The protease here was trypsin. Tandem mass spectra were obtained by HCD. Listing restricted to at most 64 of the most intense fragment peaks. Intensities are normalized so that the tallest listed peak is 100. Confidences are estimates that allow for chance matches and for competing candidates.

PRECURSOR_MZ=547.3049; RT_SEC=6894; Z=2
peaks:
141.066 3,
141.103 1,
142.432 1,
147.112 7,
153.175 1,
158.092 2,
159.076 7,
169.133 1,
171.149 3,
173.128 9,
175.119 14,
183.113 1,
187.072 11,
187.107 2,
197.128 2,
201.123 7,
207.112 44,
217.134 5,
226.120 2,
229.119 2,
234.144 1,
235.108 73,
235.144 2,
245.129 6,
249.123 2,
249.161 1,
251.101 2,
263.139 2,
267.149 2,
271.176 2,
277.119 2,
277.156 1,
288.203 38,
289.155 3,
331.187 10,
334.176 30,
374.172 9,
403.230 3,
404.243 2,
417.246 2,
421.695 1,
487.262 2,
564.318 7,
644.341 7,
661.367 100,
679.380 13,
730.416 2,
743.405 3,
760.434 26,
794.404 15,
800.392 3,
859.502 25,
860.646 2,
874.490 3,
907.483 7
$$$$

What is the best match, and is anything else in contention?
AYVVPFELR
ID confidence: very strong

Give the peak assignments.
661.367 [y5] | 235.108 [b2] | 207.112 [a2] | 288.203 [y2] | 334.176 [b3] | 760.434 [y6] | 859.502 [y7] | 175.119 [y1] | 331.187 [y5^2] | 374.172 [PFE internal] | 644.341 [y5-NH3] | 564.318 [y4] | 245.129 [PF internal] | 217.134 [PF-CO internal] | 743.405 [y6-NH3] | 235.144 [YV-CO internal] | 271.176 [y2-NH3] | 158.092 [y1-NH3] | 263.139 [YV internal] | 197.128 [VP internal] | 417.246 [y3] | 277.119 [FE internal] | 249.123 [FE-CO internal] | 169.133 [VP-CO internal]
Probable co-eluting peptide: GELDYLDLR [z=2] - 187.072 [b2] | 403.230 [y3] | 679.380 [y5] | 794.404 [y6] | 907.483 [y7]